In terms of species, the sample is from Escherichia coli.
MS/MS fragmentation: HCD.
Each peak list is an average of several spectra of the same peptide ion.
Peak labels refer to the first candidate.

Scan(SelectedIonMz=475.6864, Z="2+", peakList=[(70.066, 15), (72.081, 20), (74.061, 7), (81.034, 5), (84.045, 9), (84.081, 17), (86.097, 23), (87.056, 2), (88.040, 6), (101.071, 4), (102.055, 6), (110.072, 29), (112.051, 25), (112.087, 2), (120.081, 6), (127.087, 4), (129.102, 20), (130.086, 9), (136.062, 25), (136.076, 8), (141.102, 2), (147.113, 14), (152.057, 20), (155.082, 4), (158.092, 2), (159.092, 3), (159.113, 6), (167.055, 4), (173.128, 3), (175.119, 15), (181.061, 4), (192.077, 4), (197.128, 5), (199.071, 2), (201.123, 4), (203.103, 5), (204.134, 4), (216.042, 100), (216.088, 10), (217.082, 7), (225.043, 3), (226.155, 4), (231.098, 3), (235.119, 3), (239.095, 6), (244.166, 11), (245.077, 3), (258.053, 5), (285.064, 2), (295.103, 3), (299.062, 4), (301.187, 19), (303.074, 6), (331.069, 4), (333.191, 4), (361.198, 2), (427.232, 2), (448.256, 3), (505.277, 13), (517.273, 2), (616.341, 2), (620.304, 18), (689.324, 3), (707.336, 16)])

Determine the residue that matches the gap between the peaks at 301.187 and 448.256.
Spacing 147.069 -> phenylalanine (F), residue mass 147.068.

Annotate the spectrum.
y1 +K = 147.113; y2 +P = 244.166; y3 +G = 301.187; y4 +F = 448.256; y5 +G = 505.277; y6 +D = 620.304; y7 +S = 707.336; b2 +Y(+79.97)S = 331.069; y1-H2O = 129.102; y1-NH3 = 130.086; y2-H2O = 226.155; y7-H2O = 689.324; a1 = 216.042; a2 = 303.074; GP-CO internal = 127.087; GP internal = 155.082; imm P = 70.066; imm K-NH3 = 84.081; imm D = 88.040; imm F = 120.081; imm Y = 136.076

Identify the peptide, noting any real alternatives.
Y(+79.97)SDGFGPK 0.95

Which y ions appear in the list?
y1, y2, y3, y4, y5, y6 and y7.

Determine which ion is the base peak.
Peak at m/z 216.042, assigned a1: the first residue (Y), charge 1+, minus CO.

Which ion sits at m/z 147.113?
Identity of m/z 147.113: y1 - the last residue (K), charge 1+.

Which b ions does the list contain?
b2.